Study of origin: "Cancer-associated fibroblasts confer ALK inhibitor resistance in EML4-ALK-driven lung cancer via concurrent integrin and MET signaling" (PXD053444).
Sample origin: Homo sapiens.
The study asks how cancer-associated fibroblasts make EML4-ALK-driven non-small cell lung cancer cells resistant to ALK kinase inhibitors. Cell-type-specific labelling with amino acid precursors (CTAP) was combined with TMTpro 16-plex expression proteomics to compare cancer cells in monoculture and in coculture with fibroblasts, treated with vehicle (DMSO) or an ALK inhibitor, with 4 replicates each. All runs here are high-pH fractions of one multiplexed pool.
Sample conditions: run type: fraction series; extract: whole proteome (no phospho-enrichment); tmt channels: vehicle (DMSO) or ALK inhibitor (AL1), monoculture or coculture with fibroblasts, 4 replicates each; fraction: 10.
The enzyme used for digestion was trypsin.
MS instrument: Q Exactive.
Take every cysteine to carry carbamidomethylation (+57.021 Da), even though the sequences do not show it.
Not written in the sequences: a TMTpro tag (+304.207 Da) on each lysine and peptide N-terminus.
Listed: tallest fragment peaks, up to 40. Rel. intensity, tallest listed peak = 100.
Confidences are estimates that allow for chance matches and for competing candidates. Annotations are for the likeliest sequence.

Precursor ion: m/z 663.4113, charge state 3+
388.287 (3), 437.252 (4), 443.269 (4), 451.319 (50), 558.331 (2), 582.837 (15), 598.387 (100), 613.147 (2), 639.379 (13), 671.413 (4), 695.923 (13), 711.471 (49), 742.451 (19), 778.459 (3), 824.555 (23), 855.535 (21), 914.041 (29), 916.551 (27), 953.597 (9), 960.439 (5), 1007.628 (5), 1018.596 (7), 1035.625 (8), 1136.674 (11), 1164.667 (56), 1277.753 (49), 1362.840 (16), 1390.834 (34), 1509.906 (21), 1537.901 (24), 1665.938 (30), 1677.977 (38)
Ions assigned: 451.319 (y1), 558.331 (b2-NH3), 582.837 (b7²⁺), 598.387 (y2), 639.379 (b8²⁺), 671.413 (b3-NH3), 695.923 (b9²⁺), 711.471 (y3), 742.451 (b4-NH3), 824.555 (y4), 855.535 (b5-NH3), 953.597 (y5), 1007.628 (a6), 1018.596 (b6-NH3), 1035.625 (b6), 1136.674 (a7), 1164.667 (b7), 1277.753 (b8), 1362.840 (a9), 1390.834 (b9), 1509.906 (a10), 1537.901 (b10)
Match: NRIAIYELLFK
Conf.: 0.99
PTMs: only the fixed ones
Formula: C82[13C]14H156N18[15N]4O22
Calculated monoisotopic mass: 1987.2116 Da
Share of listed intensity explained: 79%
Backbone bonds with an ion: 5 of 10
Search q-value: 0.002
Source protein: Small ribosomal subunit protein eS10 (RPS10, P46783)
Protein positions: 7-17
Taxon: Homo sapiens
Stretches of unproven order: N1-Y6